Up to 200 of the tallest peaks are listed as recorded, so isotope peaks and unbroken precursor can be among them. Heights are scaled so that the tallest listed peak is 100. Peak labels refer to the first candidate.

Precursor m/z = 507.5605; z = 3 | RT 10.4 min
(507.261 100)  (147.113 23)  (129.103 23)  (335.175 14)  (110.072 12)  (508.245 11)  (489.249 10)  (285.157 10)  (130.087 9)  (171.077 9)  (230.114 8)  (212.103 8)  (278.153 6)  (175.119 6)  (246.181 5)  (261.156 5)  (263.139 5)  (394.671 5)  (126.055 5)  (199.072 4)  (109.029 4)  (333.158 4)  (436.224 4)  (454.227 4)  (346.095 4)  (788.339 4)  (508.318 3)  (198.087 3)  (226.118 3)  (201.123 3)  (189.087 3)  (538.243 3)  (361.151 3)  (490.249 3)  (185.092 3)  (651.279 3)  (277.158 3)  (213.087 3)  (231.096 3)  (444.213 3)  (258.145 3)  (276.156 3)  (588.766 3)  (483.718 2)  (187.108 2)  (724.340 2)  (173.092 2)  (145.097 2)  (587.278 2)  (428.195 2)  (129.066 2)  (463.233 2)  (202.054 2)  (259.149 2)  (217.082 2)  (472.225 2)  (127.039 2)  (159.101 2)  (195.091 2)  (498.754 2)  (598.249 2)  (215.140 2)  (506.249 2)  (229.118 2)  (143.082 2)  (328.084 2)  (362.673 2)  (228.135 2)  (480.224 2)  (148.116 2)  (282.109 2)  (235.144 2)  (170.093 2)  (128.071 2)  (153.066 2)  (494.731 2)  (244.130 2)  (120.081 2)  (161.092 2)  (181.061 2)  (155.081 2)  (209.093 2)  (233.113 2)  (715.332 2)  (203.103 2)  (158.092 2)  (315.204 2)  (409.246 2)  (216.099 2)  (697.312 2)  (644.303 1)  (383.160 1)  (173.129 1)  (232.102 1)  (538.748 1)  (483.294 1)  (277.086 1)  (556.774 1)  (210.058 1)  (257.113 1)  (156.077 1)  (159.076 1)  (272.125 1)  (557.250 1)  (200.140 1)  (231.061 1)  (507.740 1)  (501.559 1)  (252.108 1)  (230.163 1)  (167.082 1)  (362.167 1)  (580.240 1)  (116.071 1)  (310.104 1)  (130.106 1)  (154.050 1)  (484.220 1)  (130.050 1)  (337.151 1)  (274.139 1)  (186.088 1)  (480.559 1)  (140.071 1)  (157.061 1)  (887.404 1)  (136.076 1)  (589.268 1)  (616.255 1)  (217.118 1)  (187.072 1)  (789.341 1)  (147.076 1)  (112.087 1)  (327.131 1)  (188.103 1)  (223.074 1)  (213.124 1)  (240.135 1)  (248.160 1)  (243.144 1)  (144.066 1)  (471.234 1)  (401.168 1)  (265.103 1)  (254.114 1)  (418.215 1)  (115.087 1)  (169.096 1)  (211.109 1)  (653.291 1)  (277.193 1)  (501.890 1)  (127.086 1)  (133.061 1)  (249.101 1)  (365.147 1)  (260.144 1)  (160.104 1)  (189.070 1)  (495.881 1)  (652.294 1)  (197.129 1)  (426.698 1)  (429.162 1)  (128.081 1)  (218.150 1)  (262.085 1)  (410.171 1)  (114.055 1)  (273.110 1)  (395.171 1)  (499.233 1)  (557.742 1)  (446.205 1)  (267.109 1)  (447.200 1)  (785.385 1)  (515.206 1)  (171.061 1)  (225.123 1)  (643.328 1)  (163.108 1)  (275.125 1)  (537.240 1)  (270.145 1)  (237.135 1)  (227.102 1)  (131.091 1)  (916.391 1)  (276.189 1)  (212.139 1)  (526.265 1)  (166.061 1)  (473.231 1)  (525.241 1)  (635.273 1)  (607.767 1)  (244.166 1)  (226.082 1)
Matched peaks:
110.072	immonium H
129.103	y1-18
130.087	y1-17
130.106	y1-18 iso1
131.091	y1-17 iso1
147.113	y1
148.116	y1 iso1
188.103	a2
198.087	b2-18
199.072	b2-17
216.099	b2
243.144	y2-18
244.130	y2-17
261.156	y2
327.131	b3-18
362.673	y6-64(2+)
394.671	y6(2+)
395.171	y6(2+) iso1
426.698	b8-18(2+)
429.162	b4-17
444.213	y7(2+)
483.718	b9-18(2+)
484.220	b9-18(2+) iso1
494.731	y8(2+)
501.559	precursor-18(3+)
501.890	precursor-18(3+) iso1
506.249	y9-64(2+)
515.206	b5-18
537.240	y4
538.243	y9(2+)
538.748	y9(2+) iso1
556.774	y10-64(2+)
587.278	y5-64
588.766	y10(2+)
589.268	y10(2+) iso1
616.255	b6-18
651.279	y5
653.291	y11(2+)
715.332	b7-18
724.340	y6-64
788.339	y6
789.341	y6 iso1
887.404	y7
Possible sequences:
  QSETSTVHNM(ox)ENK, 99%
Formula: C59H97N19O26S
Calculated monoisotopic mass: 1519.6573 Da
Precursor mass error: +1.6 ppm
Share of listed intensity explained: 25%
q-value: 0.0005
From protein: HMG box domain-containing protein (penr-1, O16487)
Stretches of unproven order: Q1-S2, M10-E11

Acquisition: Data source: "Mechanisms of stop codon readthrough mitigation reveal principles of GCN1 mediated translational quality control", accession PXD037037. Organisms in this study: Caenorhabditis elegans and Homo sapiens. Digestion protease: trypsin. Spectra were recorded on Q Exactive HF using HCD fragmentation.